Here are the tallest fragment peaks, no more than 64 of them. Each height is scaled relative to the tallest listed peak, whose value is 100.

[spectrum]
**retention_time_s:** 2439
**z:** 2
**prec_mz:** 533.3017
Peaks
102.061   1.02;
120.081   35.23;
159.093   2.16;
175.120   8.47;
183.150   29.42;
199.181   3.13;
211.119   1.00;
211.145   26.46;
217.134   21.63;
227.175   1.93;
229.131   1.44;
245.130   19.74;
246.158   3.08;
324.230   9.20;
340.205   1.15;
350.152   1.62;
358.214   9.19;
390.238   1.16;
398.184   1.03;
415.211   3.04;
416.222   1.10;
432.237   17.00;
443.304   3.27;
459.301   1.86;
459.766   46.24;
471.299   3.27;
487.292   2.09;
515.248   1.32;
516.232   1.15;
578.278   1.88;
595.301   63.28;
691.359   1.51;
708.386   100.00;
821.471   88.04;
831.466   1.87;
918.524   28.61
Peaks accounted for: 175.12 (y1); 246.16 (y2); 432.24 (y3); 595.30 (y4); 708.39 (y5); 821.47 (y6); 918.52 (y7); 459.77 (y7(2+)); 245.13 (b2); 358.21 (b3); 471.30 (b4); 229.13 (y2-17); 415.21 (y3-17); 578.28 (y4-17); 691.36 (y5-17); 340.21 (b3-18); 217.13 (a2); 443.30 (a4); 183.15 (PL-28 internal); 199.18 (LL-28 internal); 211.15 (PL internal); 227.18 (LL internal); 324.23 (PLL internal); 350.15 (YW internal); 390.24 (LLY internal); 487.29 (PLLY internal); 120.08 (imm F); 159.09 (imm W)
Possible sequences:
- FPLLYWAR (firm, 99%)
Calculated mass: 1064.5807 Da
Error: +7.6 ppm
Explained intensity: 98%
Protein match: CBS domain protein/ACT domain protein (DVU_2774, Q727T0)
Residues: 210-217
Protein's organism: Nitratidesulfovibrio vulgaris
Order taken from the database: none

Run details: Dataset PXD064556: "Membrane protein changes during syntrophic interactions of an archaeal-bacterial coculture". Species in the dataset: Nitratidesulfovibrio vulgaris str. Hildenborough and Methanococcus maripaludis S2. Protein digestion was performed with trypsin. The peptide ions were fragmented by HCD; the mass spectrometer was Orbitrap Exploris 480.